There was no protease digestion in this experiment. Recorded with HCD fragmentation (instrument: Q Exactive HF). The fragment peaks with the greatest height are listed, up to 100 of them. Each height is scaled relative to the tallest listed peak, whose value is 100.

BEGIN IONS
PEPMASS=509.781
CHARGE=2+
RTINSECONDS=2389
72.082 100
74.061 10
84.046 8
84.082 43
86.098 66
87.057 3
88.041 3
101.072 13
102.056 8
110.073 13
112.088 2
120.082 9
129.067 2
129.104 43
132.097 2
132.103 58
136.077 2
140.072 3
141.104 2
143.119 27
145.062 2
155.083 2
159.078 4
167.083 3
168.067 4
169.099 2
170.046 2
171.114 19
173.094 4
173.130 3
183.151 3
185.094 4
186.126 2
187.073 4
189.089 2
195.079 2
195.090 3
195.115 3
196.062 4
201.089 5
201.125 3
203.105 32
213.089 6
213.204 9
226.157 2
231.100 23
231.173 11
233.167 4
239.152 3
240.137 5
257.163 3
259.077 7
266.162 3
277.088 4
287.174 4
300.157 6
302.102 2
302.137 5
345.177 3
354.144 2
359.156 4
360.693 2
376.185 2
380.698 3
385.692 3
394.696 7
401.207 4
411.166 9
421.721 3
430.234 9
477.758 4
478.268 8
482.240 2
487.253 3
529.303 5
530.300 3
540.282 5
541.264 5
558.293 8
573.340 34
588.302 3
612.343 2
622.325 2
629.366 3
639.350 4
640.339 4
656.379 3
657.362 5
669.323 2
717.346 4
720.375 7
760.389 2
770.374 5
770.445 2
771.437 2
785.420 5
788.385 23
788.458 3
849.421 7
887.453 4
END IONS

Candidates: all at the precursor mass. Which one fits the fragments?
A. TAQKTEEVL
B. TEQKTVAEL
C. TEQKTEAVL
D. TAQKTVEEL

(C)
b and y ions with a match: 7 for A, 7 for B, 11 for C and 5 for D.

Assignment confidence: very high
Assigned peaks: V immonium (72.082), a1 (74.061), E-H2O immonium (84.046), K-NH3 immonium (84.082), L/I immonium (86.098), Q immonium (101.072), E immonium (102.056), y1 (132.103), AV-CO internal (143.119), AV internal (171.114), EA-CO internal (173.094), EA internal (201.089), a2 (203.105), b2-H2O (213.089), b2 (231.100), y2 (231.173), QK internal (257.163), EAV internal (300.157), TEA internal (302.137), b3 (359.156), b7-H2O²⁺ (385.692), b7²⁺ (394.696), TEAV internal (401.207), KTEA internal (430.234), b4 (487.253), b5 (588.302), b6 (717.346), a7 (760.389), b7-H2O (770.374), y7-H2O (770.445), y7-NH3 (771.437), b7 (788.385), y7 (788.458), b8 (887.453)